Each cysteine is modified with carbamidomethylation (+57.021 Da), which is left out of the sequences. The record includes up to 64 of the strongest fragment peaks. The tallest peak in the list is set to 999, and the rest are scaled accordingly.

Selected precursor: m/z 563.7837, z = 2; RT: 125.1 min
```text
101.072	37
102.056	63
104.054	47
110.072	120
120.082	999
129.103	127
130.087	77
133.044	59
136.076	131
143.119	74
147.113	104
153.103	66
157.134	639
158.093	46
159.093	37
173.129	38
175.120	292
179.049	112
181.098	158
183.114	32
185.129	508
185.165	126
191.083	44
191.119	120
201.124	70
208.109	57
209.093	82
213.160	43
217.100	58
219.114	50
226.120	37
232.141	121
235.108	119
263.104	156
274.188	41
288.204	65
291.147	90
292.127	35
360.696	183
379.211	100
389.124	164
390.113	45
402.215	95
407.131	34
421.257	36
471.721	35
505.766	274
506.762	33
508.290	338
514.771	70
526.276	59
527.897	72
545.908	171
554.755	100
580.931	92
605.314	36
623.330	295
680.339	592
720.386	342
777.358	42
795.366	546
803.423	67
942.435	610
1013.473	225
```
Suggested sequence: LAFDGDSFVR [confident, 99%]
Mods: none; Molecular formula: C51H75N13O16; Calculated mass: 1125.5455 Da; Error: +6.5 ppm; Share of listed intensity explained: 56%; Bonds covered: 8 of 9; Organism: Homo sapiens; Stretches of unproven order: G5-D6
What each peak is:
```text
101.072	37 "?"
102.056	63 "?"
104.054	47 "?"
110.072	120 "?"
120.082	999 "immonium F"
129.103	127 "?"
130.087	77 "?"
133.044	59 "?"
136.076	131 "?"
143.119	74 "?"
147.113	104 "?"
153.103	66 "?"
157.134	639 "a2"
158.093	46 "y1-NH3"
159.093	37 "?"
173.129	38 "?"
175.120	292 "y1"
179.049	112 "?"
181.098	158 "?"
183.114	32 "?"
185.129	508 "b2"
185.165	126 "?"
191.083	44 "?"
191.119	120 "internal-AF-CO"
201.124	70 "?"
208.109	57 "?"
209.093	82 "?"
213.160	43 "?"
217.100	58 "internal-SF-H2O"
219.114	50 "internal-AF"
226.120	37 "?"
232.141	121 "?"
235.108	119 "internal-SF"
263.104	156 "internal-FD"
274.188	41 "y2"
288.204	65 "?"
291.147	90 "?"
292.127	35 "?"
360.696	183 "?"
379.211	100 "?"
389.124	164 "?"
390.113	45 "?"
402.215	95 "?"
407.131	34 "?"
421.257	36 "y3"
471.721	35 "y8++"
505.766	274 "?"
506.762	33 "?"
508.290	338 "y4"
514.771	70 "?"
526.276	59 "?"
527.897	72 "?"
545.908	171 "?"
554.755	100 "?"
580.931	92 "?"
605.314	36 "?"
623.330	295 "?"
680.339	592 "y6"
720.386	342 "?"
777.358	42 "y7-H2O"
795.366	546 "y7"
803.423	67 "?"
942.435	610 "y8"
1013.473	225 "y9"
```

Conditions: Species: Homo sapiens. The experiment used HCD for fragmentation.